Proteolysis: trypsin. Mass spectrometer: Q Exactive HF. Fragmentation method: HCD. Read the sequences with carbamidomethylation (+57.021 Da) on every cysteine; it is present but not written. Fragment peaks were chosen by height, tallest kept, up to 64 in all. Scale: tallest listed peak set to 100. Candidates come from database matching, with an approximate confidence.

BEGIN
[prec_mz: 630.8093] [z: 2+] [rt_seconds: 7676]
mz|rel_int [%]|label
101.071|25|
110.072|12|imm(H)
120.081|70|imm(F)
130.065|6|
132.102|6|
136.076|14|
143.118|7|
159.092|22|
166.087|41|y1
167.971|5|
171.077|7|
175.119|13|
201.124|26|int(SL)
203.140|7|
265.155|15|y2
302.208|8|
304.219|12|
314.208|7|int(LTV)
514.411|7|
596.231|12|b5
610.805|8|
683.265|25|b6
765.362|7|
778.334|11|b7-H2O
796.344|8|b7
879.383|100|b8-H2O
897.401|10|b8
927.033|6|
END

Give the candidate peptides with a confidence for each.
DVHEDSLTVVF
Estimated probability: 99%

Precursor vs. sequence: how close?
Referenced to the computed m/z of 630.8090, the error is +0.5 ppm.

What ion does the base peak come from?
The peak at m/z 879.383 comes from b8-H2O, that is, the first 8 residues (DVHEDSLT), charge 1+ after loss of water.

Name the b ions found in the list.
b5, b6, b7 and b8.